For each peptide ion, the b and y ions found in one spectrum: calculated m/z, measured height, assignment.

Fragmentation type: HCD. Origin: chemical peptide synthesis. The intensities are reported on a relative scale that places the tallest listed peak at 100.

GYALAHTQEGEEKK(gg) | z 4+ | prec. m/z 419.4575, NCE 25
	Mz:195.129 | ab:1.0 | annotation:y2++
	Mz:221.092 | ab:62.0 | annotation:b2+
	Mz:259.650 | ab:2.0 | annotation:y3++
	Mz:292.129 | ab:18.0 | annotation:b3+
	Mz:324.172 | ab:10.0 | annotation:y4++
	Mz:352.682 | ab:9.0 | annotation:y5++
	Mz:389.251 | ab:19.0 | annotation:y2+
	Mz:417.204 | ab:3.0 | annotation:y6++
	Mz:424.206 | ab:5.0 | annotation:y10+++
	Mz:461.900 | ab:17.0 | annotation:y11+++
	Mz:485.579 | ab:31.0 | annotation:y12+++
	Mz:518.293 | ab:36.0 | annotation:y3+
	Mz:531.757 | ab:3.0 | annotation:y8++
	Mz:600.286 | ab:17.0 | annotation:y9++
	Mz:635.805 | ab:100.0 | annotation:y10++
	Mz:647.336 | ab:32.0 | annotation:y4+
	Mz:692.347 | ab:33.0 | annotation:y11++
	Mz:704.357 | ab:43.0 | annotation:y5+
	Mz:727.865 | ab:2.0 | annotation:y12++
	Mz:809.397 | ab:4.0 | annotation:y13++
	Mz:833.400 | ab:11.0 | annotation:y6+
	Mz:961.458 | ab:4.0 | annotation:y7+
	Mz:1062.506 | ab:11.0 | annotation:y8+

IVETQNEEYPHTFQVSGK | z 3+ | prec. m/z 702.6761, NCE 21
	Mz:213.160 | ab:37.0 | annotation:b2+
	Mz:342.202 | ab:8.0 | annotation:b3+
	Mz:443.250 | ab:3.0 | annotation:b4+
	Mz:500.764 | ab:6.0 | annotation:y9++
	Mz:571.309 | ab:3.0 | annotation:b5+
	Mz:582.296 | ab:6.0 | annotation:y10++
	Mz:646.817 | ab:4.0 | annotation:y11++
	Mz:711.338 | ab:4.0 | annotation:y12++
	Mz:768.360 | ab:15.0 | annotation:y13++
	Mz:832.389 | ab:11.0 | annotation:y14++
	Mz:882.913 | ab:34.0 | annotation:y15++
	Mz:903.468 | ab:1.0 | annotation:y8+
	Mz:943.437 | ab:2.0 | annotation:b8+
	Mz:947.434 | ab:100.0 | annotation:y16++
	Mz:996.969 | ab:10.0 | annotation:y17++
	Mz:1000.521 | ab:3.0 | annotation:y9+
	Mz:1106.500 | ab:1.0 | annotation:b9+

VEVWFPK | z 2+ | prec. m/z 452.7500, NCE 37
	Mz:147.113 | ab:15.0 | annotation:y1+
	Mz:229.118 | ab:32.0 | annotation:b2+
	Mz:244.166 | ab:100.0 | annotation:y2+
	Mz:328.187 | ab:1.0 | annotation:b3+
	Mz:391.234 | ab:27.0 | annotation:y3+
	Mz:577.313 | ab:7.0 | annotation:y4+
	Mz:676.382 | ab:7.0 | annotation:y5+
	Mz:805.424 | ab:5.0 | annotation:y6+

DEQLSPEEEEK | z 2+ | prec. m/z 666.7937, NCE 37
	Mz:147.113 | ab:19.0 | annotation:y1+
	Mz:245.077 | ab:69.0 | annotation:b2+
	Mz:276.155 | ab:24.0 | annotation:y2+
	Mz:373.135 | ab:54.0 | annotation:b3+
	Mz:380.672 | ab:12.0 | annotation:y6++
	Mz:405.198 | ab:15.0 | annotation:y3+
	Mz:534.241 | ab:31.0 | annotation:y4+
	Mz:663.283 | ab:11.0 | annotation:y5+
	Mz:760.336 | ab:100.0 | annotation:y6+
	Mz:847.368 | ab:80.0 | annotation:y7+
	Mz:960.452 | ab:24.0 | annotation:y8+
	Mz:1088.511 | ab:4.0 | annotation:y9+

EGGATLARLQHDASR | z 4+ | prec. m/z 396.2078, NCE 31
	Mz:175.119 | ab:15.0 | annotation:y1+
	Mz:187.071 | ab:3.0 | annotation:b2+
	Mz:262.151 | ab:4.0 | annotation:y2+
	Mz:293.141 | ab:13.0 | annotation:y5++
	Mz:333.188 | ab:33.0 | annotation:y3+
	Mz:351.856 | ab:10.0 | annotation:y9+++
	Mz:389.551 | ab:30.0 | annotation:y10+++
	Mz:413.712 | ab:1.0 | annotation:y7++
	Mz:423.234 | ab:47.0 | annotation:y11+++
	Mz:446.913 | ab:9.0 | annotation:y12+++
	Mz:448.215 | ab:33.0 | annotation:y4+
	Mz:465.920 | ab:3.0 | annotation:y13+++
	Mz:484.927 | ab:3.0 | annotation:y14+++
	Mz:491.762 | ab:11.0 | annotation:y8++
	Mz:527.281 | ab:100.0 | annotation:y9++
	Mz:583.823 | ab:71.0 | annotation:y10++
	Mz:585.274 | ab:15.0 | annotation:y5+
	Mz:634.347 | ab:50.0 | annotation:y11++
	Mz:669.865 | ab:5.0 | annotation:y12++
	Mz:713.333 | ab:2.0 | annotation:y6+
	Mz:826.417 | ab:3.0 | annotation:y7+

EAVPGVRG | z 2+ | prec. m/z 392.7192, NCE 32
	Mz:201.087 | ab:24.0 | annotation:b2+
	Mz:232.140 | ab:1.0 | annotation:y2+
	Mz:243.145 | ab:34.0 | annotation:y5++
	Mz:331.209 | ab:3.0 | annotation:y3+
	Mz:388.230 | ab:25.0 | annotation:y4+
	Mz:485.283 | ab:100.0 | annotation:y5+
	Mz:584.352 | ab:6.0 | annotation:y6+
	Mz:655.389 | ab:2.0 | annotation:y7+

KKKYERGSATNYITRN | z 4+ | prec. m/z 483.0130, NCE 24
	Mz:129.102 | ab:3.0 | annotation:b2++
	Mz:133.061 | ab:11.0 | annotation:y1+
	Mz:252.150 | ab:4.0 | annotation:y4++
	Mz:257.197 | ab:1.0 | annotation:b2+
	Mz:289.162 | ab:2.0 | annotation:y2+
	Mz:333.682 | ab:4.0 | annotation:y5++
	Mz:390.210 | ab:76.0 | annotation:y3+
	Mz:390.704 | ab:1.0 | annotation:y6++
	Mz:421.898 | ab:9.0 | annotation:b11+++
	Mz:476.253 | ab:8.0 | annotation:b12+++
	Mz:503.294 | ab:36.0 | annotation:y4+
	Mz:513.947 | ab:1.0 | annotation:b13+++
	Mz:524.799 | ab:1.0 | annotation:b9++
	Mz:575.322 | ab:9.0 | annotation:b10++
	Mz:599.664 | ab:1.0 | annotation:b15+++
	Mz:632.344 | ab:100.0 | annotation:b11++
	Mz:666.357 | ab:8.0 | annotation:y5+
	Mz:713.875 | ab:66.0 | annotation:b12++
	Mz:770.418 | ab:2.0 | annotation:b13++

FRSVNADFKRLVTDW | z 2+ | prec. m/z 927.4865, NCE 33
	Mz:205.097 | ab:3.0 | annotation:y1+
	Mz:304.177 | ab:6.0 | annotation:b2+
	Mz:320.124 | ab:2.0 | annotation:y2+
	Mz:391.209 | ab:3.0 | annotation:b3+
	Mz:490.277 | ab:1.0 | annotation:b4+
	Mz:590.311 | ab:1.0 | annotation:y9++
	Mz:604.320 | ab:2.0 | annotation:b5+
	Mz:611.328 | ab:7.0 | annotation:b10++
	Mz:667.870 | ab:1.0 | annotation:b11++
	Mz:675.357 | ab:2.0 | annotation:b6+
	Mz:717.404 | ab:3.0 | annotation:b12++
	Mz:767.928 | ab:3.0 | annotation:b13++
	Mz:775.902 | ab:2.0 | annotation:y13++
	Mz:790.384 | ab:34.0 | annotation:b7+
	Mz:825.442 | ab:100.0 | annotation:b14++
	Mz:917.520 | ab:2.0 | annotation:y7+
	Mz:937.453 | ab:3.0 | annotation:b8+
	Mz:1064.589 | ab:19.0 | annotation:y8+
	Mz:1179.616 | ab:2.0 | annotation:y9+
	Mz:1250.653 | ab:2.0 | annotation:y10+
	Mz:1364.696 | ab:4.0 | annotation:y11+
	Mz:1463.764 | ab:1.0 | annotation:y12+
	Mz:1550.796 | ab:5.0 | annotation:y13+